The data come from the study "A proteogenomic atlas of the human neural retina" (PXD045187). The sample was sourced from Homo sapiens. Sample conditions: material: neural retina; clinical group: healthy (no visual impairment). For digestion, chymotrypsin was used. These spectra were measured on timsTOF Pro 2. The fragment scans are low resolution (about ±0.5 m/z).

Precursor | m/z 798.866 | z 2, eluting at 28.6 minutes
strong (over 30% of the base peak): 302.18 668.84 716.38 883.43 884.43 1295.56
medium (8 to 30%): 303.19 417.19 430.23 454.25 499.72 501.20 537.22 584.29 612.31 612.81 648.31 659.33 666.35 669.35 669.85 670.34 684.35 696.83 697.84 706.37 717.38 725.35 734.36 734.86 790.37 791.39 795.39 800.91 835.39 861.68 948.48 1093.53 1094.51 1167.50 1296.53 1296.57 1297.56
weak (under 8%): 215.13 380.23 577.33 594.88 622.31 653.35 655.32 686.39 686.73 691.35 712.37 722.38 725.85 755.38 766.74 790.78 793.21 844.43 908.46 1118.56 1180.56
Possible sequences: {"DVSDSGQLEHVQPW": 0.99}
Mods: none; Formula: C69H101N19O25; Matched intensity: 25%; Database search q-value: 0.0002; From protein: ATP-dependent 6-phosphofructokinase, platelet type (PFKP, Q01813); Protein positions: 769-782; Neutral mass: 1595.717 Da; Order not fixed by the main ion series: D1-V2, S3-D4, G6-Q7, H10-V11, Q12-P13
Assigned peaks: 215.13 [b2], 302.18 [y2 or b3], 417.19 [b4], 430.23 [y3], 584.29 [b11++], 666.35 [y5], 696.83 [b13++], 795.39 [y6], 908.46 [y7], 1093.53 [y9], 1167.50 [b11], 1180.56 [y10], 1295.56 [y11 or b12]